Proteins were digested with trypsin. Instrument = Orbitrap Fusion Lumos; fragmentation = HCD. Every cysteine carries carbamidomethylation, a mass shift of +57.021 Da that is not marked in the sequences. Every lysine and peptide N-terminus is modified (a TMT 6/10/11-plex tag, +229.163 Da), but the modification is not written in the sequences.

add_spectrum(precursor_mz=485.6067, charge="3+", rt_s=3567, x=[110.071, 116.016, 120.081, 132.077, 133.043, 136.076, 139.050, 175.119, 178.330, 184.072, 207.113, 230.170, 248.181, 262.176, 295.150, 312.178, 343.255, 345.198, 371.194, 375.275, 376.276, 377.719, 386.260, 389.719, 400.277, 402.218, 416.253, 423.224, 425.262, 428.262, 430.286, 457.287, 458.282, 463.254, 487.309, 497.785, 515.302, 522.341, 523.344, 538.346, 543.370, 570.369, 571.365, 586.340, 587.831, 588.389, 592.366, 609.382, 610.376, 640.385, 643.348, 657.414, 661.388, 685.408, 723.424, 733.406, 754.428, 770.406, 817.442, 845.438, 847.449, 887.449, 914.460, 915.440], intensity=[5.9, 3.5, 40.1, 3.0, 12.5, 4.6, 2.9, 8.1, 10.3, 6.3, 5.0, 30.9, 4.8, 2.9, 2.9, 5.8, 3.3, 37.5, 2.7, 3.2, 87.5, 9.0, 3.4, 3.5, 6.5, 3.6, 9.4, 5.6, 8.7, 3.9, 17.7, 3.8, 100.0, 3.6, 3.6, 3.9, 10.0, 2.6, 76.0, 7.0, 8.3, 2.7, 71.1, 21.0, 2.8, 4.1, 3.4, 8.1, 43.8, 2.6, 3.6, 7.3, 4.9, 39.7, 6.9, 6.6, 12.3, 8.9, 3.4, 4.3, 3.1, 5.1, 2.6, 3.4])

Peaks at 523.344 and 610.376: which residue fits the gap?
Between the peaks lies a gap of 87.032, matching serine (S), for which the residue mass is 87.032.

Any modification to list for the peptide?
The answer is no.

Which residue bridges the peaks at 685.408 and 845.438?
The spacing comes out at 160.030. That corresponds to cysteine (C) with carbamidomethylation, residue mass 160.031.

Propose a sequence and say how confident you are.
DLLNCSFK
Assignment confidence: 99%

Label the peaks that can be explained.
immonium F 120.081; immonium C(cam) 133.043; whole tag 230.170; y2^2 262.176; b1 345.198; y1 376.276; a2 430.286; b2 458.282; y2 523.344; a3 543.370; b3 571.365; y3-H2O 592.366; y3 610.376; a4 657.414; b4 685.408; y4 770.406; a5 817.442; b5 845.438; b6-H2O 914.460; b6-NH3 915.440

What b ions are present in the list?
b1, b2, b3, b4 and b5.

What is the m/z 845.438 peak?
Assignment for m/z 845.438: b5, i.e. the first 5 residues (DLLNC), charge 1+.

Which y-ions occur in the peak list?
y1, y2, y3 and y4.